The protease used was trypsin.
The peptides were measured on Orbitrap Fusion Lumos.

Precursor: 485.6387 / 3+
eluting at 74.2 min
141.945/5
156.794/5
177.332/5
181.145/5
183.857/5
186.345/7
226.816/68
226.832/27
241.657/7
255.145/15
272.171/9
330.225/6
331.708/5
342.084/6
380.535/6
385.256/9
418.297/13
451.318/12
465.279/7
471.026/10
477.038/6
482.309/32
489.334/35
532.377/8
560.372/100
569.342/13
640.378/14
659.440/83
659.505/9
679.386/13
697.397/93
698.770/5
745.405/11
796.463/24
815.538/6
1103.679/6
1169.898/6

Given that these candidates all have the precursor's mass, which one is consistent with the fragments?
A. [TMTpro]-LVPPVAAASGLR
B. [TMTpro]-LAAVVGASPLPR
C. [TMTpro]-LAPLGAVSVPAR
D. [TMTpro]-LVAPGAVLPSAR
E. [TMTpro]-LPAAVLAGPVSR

Answer B: [TMTpro]-LAAVVGASPLPR.

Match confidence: very strong
Identified fragments: 241.657 -> y4^2, 255.145 -> y2-17, 272.171 -> y2, 385.256 -> y3, 418.297 -> b1, 465.279 -> y4-17, 482.309 -> y4, 489.334 -> b2, 532.377 -> a3, 560.372 -> b3, 569.342 -> y5, 640.378 -> y6, 659.440 -> b4, 679.386 -> y7-18, 697.397 -> y7, 796.463 -> y8, 815.538 -> b6